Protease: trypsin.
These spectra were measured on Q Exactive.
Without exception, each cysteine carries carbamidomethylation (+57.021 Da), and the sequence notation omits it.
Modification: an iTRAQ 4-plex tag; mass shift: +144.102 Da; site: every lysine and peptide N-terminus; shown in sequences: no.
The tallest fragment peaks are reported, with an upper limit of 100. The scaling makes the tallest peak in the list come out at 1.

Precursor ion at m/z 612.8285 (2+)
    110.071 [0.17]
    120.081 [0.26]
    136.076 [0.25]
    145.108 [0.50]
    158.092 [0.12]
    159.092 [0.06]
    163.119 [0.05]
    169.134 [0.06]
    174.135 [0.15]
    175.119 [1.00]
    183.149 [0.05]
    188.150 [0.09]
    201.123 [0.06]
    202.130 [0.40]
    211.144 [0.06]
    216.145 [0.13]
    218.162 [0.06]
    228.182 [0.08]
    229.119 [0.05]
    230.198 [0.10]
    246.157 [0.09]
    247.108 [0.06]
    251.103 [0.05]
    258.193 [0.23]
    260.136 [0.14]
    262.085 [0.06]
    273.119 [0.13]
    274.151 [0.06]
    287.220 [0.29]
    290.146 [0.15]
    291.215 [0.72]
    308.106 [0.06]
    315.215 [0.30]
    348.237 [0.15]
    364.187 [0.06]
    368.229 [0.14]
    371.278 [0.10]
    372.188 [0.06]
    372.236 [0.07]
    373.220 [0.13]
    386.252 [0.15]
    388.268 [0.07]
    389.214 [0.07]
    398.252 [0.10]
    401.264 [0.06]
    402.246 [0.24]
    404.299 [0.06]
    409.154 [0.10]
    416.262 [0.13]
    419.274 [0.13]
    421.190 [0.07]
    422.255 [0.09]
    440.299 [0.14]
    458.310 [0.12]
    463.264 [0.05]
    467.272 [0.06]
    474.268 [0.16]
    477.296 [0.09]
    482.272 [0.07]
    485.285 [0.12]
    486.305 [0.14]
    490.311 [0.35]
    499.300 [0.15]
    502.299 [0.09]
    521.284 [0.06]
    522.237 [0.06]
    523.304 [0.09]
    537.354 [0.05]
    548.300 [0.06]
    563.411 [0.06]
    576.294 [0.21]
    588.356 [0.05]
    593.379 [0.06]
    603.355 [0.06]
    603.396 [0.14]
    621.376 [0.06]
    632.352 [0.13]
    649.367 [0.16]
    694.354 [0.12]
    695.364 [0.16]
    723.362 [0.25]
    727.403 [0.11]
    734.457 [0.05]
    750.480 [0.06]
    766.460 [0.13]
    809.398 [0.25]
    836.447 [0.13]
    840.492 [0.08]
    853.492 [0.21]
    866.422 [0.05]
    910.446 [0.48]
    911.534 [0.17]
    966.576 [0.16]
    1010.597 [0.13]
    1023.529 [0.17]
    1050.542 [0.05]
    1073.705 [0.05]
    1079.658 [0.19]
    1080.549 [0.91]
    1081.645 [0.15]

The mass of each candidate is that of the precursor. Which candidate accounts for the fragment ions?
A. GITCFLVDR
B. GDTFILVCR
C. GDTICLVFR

Pick A, GITCFLVDR. Counting the matched b and y ions gives 15 for A, 5 for B and 4 for C.

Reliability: 99%
Peak identities: y1 = 175.119, intact tag = 145.108, y7 = 910.446, b1 = 202.130, b2 = 315.215, a2 = 287.220, imm(F) = 120.081, y6 = 809.398, b5 = 723.362, b4 = 576.294, y8 = 1023.529, y5 = 649.367, a5 = 695.364, y2 = 290.146, a1 = 174.135, y2-17 = 273.119, b3 = 416.262, b6 = 836.447, y1-17 = 158.092, b3-18 = 398.252, internal TCF = 409.154, y4 = 502.299, internal CFL = 421.190, a3 = 388.268, y3 = 389.214, a4 = 548.300, internal ITCF = 522.237, y3-17 = 372.188, b8 = 1050.542